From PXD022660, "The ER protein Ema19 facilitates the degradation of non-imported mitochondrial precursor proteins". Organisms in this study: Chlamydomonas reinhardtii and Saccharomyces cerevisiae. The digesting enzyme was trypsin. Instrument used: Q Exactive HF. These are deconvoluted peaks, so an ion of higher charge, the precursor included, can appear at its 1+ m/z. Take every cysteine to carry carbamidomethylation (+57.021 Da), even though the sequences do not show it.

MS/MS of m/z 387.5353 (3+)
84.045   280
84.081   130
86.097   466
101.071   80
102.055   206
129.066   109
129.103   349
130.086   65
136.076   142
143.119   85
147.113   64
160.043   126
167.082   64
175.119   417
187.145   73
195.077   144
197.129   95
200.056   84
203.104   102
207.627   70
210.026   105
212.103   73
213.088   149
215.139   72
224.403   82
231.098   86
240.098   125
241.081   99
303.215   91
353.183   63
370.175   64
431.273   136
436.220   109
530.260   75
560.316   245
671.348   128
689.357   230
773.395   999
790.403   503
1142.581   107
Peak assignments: y1 at 175.12, y2 at 303.22, y3 at 431.27, y4 at 560.32, y5 at 689.36, y6 at 790.40, y3-NH3²⁺ at 207.63, y5-H2O at 671.35, b2-H2O at 240.10, b2-NH3 at 241.08, b3-H2O at 353.18, a1 at 101.07, E-H2O immonium at 84.05, K-NH3 immonium at 84.08, L/I immonium at 86.10, E immonium at 102.06
Likeliest peptide: QELTEEQKR
ID confidence: 99%
Modifications: none
Share of listed intensity explained: 49%
Cleavages seen: 6 of 8
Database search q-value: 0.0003
From protein: Plasma membrane iron permease (FTR1, P40088)
Species: Saccharomyces cerevisiae
Order not shown by the fragments: Q1-L3